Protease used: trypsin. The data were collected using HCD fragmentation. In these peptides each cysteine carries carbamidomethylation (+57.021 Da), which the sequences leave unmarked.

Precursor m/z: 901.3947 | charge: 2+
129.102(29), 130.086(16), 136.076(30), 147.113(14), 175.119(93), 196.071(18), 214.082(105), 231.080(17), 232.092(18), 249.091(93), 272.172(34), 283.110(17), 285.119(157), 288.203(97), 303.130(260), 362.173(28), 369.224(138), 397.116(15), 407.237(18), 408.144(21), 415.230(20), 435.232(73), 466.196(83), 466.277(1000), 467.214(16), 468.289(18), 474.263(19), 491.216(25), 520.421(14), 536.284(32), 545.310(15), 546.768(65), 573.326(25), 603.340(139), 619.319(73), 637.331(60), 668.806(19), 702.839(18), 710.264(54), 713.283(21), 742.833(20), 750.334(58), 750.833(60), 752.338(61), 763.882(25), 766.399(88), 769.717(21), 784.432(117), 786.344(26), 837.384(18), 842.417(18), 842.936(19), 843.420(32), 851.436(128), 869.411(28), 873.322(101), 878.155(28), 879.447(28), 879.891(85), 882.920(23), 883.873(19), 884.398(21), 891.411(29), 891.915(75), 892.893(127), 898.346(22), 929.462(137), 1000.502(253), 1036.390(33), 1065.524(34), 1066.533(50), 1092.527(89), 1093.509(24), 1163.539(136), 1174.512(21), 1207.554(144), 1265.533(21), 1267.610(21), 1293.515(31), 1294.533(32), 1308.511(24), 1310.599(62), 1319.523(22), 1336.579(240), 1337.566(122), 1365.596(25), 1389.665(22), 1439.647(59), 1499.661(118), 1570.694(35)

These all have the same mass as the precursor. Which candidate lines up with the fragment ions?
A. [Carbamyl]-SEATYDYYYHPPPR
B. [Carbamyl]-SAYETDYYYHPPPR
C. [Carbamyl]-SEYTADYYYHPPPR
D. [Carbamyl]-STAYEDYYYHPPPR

D ([Carbamyl]-STAYEDYYYHPPPR).

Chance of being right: 99%
Ions assigned: 175.12 is y1 | 272.17 is y2 | 369.22 is y3 | 466.28 is y4 | 603.34 is y5 | 766.40 is y6 | 929.46 is y7 | 1092.53 is y8 | 546.77 is y8 2+ | 1207.55 is y9 | 668.81 is y10 2+ | 1499.66 is y11 | 750.33 is y11 2+ | 1570.69 is y12 | 232.09 is b2 | 303.13 is b3 | 466.20 is b4 | 710.26 is b6 | 873.32 is b7 | 1036.39 is b8 | 214.08 is b2-H2O | 285.12 is b3-H2O | 136.08 is immonium Y | 750.83 is y11 2+ isotope